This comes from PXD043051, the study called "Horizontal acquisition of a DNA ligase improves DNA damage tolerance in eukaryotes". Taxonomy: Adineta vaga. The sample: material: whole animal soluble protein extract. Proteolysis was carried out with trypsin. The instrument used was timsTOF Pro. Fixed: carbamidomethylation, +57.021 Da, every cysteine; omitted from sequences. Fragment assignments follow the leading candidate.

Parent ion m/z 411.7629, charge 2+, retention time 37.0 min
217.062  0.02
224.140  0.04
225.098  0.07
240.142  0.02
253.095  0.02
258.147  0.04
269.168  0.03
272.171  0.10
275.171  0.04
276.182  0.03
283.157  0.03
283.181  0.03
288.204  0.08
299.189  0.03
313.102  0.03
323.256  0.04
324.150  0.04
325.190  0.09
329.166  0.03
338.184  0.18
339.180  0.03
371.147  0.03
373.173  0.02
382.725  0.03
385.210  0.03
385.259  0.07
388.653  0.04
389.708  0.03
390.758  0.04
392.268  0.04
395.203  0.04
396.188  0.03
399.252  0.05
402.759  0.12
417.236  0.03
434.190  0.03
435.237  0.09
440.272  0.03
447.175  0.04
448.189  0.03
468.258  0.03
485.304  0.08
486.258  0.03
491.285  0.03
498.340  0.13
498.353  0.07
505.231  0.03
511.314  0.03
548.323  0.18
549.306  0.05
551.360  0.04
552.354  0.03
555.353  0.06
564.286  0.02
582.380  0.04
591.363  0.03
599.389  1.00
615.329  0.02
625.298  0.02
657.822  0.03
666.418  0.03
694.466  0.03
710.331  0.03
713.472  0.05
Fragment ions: no ion series assigned
Plausible peptides: no reliable match